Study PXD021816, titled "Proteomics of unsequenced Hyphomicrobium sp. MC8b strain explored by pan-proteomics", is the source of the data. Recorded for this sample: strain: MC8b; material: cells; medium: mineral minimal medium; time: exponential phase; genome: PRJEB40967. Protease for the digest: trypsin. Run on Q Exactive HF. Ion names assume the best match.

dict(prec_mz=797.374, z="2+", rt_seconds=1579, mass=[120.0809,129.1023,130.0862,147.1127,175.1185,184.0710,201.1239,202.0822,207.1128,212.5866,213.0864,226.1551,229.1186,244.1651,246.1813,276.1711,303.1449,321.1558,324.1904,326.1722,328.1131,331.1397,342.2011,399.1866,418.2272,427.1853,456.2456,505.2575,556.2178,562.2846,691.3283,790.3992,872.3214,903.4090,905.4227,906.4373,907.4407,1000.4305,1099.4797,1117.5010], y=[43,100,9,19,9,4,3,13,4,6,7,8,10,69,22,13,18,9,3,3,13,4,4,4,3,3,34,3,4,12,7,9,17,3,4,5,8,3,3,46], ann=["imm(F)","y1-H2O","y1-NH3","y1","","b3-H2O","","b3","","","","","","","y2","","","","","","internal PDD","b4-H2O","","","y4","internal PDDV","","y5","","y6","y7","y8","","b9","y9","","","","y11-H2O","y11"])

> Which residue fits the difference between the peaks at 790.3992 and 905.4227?
Between the peaks lies a gap of 115.0235, matching aspartate (D), for which the residue mass is 115.0269.

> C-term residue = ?
Lysine, i.e. K.

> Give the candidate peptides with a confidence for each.
GGSFKPDDVEGSGDVK, 0.99

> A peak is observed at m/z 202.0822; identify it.
m/z 202.0822 is assigned as b3, that is, the first 3 residues (GGS), charge 1+.

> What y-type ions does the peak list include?
y1, y2, y4, y5, y6, y7, y8, y9 and y11.

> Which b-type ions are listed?
b3 and b9.